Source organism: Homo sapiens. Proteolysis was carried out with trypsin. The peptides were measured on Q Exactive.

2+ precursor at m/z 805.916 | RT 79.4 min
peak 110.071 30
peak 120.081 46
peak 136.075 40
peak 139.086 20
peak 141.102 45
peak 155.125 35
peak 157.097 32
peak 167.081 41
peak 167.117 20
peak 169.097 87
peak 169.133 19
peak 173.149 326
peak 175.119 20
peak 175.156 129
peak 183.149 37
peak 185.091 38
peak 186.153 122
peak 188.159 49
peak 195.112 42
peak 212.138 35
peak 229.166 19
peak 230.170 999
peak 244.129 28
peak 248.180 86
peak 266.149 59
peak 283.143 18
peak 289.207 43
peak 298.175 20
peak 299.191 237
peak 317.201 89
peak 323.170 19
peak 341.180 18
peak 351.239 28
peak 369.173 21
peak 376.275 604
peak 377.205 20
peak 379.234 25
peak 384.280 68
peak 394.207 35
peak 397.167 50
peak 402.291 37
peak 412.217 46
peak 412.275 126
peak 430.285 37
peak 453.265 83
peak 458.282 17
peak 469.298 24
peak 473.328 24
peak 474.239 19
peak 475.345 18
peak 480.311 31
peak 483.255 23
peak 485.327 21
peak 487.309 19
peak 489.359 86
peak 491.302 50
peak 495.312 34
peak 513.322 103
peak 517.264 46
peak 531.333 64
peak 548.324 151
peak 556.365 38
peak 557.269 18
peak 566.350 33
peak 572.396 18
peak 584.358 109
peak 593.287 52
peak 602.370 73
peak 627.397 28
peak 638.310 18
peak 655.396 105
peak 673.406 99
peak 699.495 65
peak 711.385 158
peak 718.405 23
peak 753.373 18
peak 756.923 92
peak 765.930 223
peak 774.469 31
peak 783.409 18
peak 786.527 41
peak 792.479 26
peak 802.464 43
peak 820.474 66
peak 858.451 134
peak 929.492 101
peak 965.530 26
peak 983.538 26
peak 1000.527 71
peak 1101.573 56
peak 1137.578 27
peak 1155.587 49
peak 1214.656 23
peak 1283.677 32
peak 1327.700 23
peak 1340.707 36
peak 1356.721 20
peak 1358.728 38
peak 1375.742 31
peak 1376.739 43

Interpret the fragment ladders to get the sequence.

Taking the precursor at m/z 805.916 with its charge of 2+, we get a neutral mass of 1609.817 Da.

The y ions, taken from the C-terminus, build up from water plus a proton (19.018):
y1 376.275: +357.257 = K(+229.16)
y2 491.302: +115.027 = D
y3 548.324: +57.022 = G
y4 711.385: +163.061 = Y
y5 858.451: +147.066 = F
y6 929.492: +71.041 = A
y7 1000.527: +71.035 = A
y8 1101.573: +101.046 = T
y9 1214.656: +113.083 = L/I
Intact peptide (MH+) less the final y ion: 396.17 = S(+79.97) with the terminal +229.16

b series from the N-terminal end, starting value H+ (1.007):
b1 397.167: +396.160 = S(+79.97) with the terminal +229.16
b(n) 753.373: +356.206 = a gap, left open

Peptide match [+229.1629]-S[+79.9663]LTAAFYGDK[+229.1629]; calc. mass 1609.816 Da. The mass differences alone cannot distinguish L from I.

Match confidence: 0.99
Fragment annotation: 120.08 imm. F | 136.08 imm. Y | 230.17 tag ion | 244.13 internal TAA | 369.17 a_1 | 376.28 y_1 | 397.17 b_1 | 412.28 b_2-H3PO4 | 491.30 y_2 | 513.32 b_3-H3PO4 | 548.32 y_3 | 584.36 b_4-H3PO4 | 593.29 b_3-H2O | 655.40 b_5-H3PO4 | 711.39 y_4 | 753.37 b_5 | 756.92 p-H3PO4++ | 802.46 b_6-H3PO4 | 858.45 y_5 | 929.49 y_6 | 965.53 b_7-H3PO4 | 1000.53 y_7 | 1101.57 y_8 | 1137.58 b_9-H3PO4 | 1214.66 y_9